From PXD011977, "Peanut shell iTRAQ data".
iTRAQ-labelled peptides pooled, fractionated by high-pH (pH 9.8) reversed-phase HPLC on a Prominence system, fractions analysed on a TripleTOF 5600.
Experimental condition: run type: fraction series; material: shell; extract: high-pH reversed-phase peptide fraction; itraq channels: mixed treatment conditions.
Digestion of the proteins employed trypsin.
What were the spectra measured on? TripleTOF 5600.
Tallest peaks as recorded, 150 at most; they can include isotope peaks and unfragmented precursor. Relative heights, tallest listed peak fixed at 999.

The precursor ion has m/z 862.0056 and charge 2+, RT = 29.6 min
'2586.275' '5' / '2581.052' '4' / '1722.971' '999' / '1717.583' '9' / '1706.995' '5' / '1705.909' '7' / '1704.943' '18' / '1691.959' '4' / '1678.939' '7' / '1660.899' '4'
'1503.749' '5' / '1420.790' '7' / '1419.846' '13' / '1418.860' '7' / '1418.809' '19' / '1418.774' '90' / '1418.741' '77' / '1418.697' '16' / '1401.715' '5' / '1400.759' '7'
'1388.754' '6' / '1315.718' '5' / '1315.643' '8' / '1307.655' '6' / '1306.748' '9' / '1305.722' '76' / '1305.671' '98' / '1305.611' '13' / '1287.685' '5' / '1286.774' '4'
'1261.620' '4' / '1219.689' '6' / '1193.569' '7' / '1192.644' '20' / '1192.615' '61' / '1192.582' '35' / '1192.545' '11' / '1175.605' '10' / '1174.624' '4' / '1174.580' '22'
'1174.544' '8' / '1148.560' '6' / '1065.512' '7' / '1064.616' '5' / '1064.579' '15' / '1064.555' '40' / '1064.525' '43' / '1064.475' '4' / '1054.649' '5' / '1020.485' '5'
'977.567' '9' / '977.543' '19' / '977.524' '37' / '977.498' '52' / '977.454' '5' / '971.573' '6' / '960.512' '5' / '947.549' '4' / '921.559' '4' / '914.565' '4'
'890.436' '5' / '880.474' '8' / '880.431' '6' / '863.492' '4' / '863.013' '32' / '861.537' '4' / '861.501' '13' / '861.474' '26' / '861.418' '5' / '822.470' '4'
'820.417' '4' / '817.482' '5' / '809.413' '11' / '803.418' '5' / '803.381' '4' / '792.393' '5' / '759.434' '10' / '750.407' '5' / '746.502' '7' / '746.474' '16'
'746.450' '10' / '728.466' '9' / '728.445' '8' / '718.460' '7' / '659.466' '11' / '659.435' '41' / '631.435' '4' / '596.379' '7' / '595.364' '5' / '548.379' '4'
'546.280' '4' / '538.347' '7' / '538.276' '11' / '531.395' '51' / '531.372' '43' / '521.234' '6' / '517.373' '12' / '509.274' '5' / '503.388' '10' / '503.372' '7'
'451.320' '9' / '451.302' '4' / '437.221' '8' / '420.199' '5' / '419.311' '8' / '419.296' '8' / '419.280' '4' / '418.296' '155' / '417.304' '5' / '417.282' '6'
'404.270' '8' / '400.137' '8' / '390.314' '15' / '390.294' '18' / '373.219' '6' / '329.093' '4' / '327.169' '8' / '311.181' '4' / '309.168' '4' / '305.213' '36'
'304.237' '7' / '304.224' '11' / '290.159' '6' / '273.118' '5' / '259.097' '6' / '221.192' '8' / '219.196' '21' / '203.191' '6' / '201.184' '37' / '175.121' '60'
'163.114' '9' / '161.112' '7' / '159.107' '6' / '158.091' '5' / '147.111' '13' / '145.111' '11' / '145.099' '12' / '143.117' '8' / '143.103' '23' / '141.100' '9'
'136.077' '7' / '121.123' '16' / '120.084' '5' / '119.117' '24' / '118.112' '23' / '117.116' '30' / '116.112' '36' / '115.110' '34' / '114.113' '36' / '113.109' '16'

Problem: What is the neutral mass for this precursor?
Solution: M = (m/z − 1.00728) × 2 = 1721.997 Da.

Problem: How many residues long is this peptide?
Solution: Its length is 13 residues.

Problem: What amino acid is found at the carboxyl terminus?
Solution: R, arginine.

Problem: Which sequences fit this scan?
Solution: (+304.21)-LIQSPAGTLTFDR (prob. 0.99)

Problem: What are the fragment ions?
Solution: y1 = 175.121, y7 = 809.413, y8 = 880.431, y9 = 977.498, y10 = 1064.525, y11 = 1192.582, y12 = 1305.671, b1 = 418.296, b2 = 531.372, b3 = 659.435, b4 = 746.474, b6 = 914.565, b7 = 971.573, b10 = 1286.774, y1-NH3 = 158.091, y2-NH3 = 273.118, y4-NH3 = 521.234, y7-NH3 = 792.393, y11-H2O = 1174.580, y12-H2O = 1287.685, b4-H2O = 728.466, a1 = 390.294, a2 = 503.388, a3 = 631.435, tag ion = 305.213, tag reporter = 113.109, tag reporter = 114.113, tag reporter = 115.110, tag reporter = 116.112, tag reporter = 117.116, tag reporter = 118.112, tag reporter = 119.117, b1 13C = 419.296

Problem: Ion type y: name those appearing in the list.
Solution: y1, y7, y8, y9, y10, y11 and y12.

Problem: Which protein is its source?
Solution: Purple acid phosphatase (Ahy_B03g062693, A0A444ZV18), residues 212 to 224.